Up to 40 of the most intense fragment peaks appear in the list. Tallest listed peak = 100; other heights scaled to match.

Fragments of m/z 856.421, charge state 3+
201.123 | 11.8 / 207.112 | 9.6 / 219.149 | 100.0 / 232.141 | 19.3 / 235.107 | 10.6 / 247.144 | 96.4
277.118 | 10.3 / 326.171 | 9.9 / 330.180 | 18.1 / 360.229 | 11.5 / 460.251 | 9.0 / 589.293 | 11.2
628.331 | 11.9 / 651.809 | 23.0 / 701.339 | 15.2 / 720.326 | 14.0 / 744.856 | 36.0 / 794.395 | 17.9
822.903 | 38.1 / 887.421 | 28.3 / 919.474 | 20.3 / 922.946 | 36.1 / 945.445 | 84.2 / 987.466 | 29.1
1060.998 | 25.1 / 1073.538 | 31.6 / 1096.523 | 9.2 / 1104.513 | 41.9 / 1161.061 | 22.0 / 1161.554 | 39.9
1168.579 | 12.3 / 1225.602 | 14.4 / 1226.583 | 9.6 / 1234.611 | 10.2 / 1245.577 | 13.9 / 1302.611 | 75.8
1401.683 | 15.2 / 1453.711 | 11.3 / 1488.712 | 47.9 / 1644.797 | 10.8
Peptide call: VFLSFEAEGVSVGGDKPQMEVEGR, 0.99
Mods: none; Molecular formula: C112H175N29O38S; Calculated mass: 2566.2374 Da; Bond coverage: 17 of 23; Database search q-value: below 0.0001; Order not fixed by the main ion series: V1-F2, G9-V10, G14-D15, P17-Q18, V21-E22, G23-R24
Explained peaks: 232.141 = y(2); 460.251 = y(4); 589.293 = y(5); 720.326 = y(6); 945.445 = y(8); 1073.538 = y(9); 1245.577 = y(11); 1302.611 = y(12); 651.809 = y(12)^2+; 1401.683 = y(13); 701.339 = y(13)^2+; 1488.712 = y(14); 744.856 = y(14)^2+; 1644.797 = y(16); 822.903 = y(16)^2+; 887.421 = y(17)^2+; 922.946 = y(18)^2+; 987.466 = y(19)^2+; 1060.998 = y(20)^2+; 1104.513 = y(21)^2+; 1161.061 = y(22)^2+; 247.144 = b(2); 360.229 = b(3); 219.149 = a(2); 201.123 = int(LS); 207.112 = int(SF-CO); 235.107 = int(SF); 277.118 = int(FE); 1161.554 = y(22)^2+ isotope

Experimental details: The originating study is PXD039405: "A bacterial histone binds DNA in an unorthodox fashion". Experimental condition: organism: Bdellovibrio bacteriovorus; material: cells; extract: whole cell extract; method: Q Exactive, HCD, 120 min gradient. Proteolysis was carried out with trypsin. Fragmentation mode: HCD.